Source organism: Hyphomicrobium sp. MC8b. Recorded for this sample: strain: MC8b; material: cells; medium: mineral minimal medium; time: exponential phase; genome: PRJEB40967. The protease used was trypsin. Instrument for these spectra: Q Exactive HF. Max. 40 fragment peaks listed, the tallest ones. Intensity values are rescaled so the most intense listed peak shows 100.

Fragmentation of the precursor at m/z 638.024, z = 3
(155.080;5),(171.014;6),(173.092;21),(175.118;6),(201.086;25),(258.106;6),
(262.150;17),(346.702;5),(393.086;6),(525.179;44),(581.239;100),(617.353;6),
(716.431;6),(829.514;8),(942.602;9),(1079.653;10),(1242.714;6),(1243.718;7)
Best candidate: AEAADVLYHLLVLLESR 99%
Modified residues: none
Chemical formula: C87H142N22O26
Theoretical neutral mass: 1911.0466 Da
Matched intensity: 43%
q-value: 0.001
Source protein: Phosphoribosyl-ATP pyrophosphatase (hisE, A0A1I7NSE1)
Order not shown by the fragments: A1-E2, A3-L7, L13-E15
Interpreted peaks:
* 173.092 = a2
* 175.118 = y1
* 201.086 = b2
* 258.106 = AAD internal
* 262.150 = y2
* 617.353 = y5
* 716.431 = y6
* 829.514 = y7
* 942.602 = y8
* 1079.653 = y9
* 1242.714 = y10
* 1243.718 = y10 isotope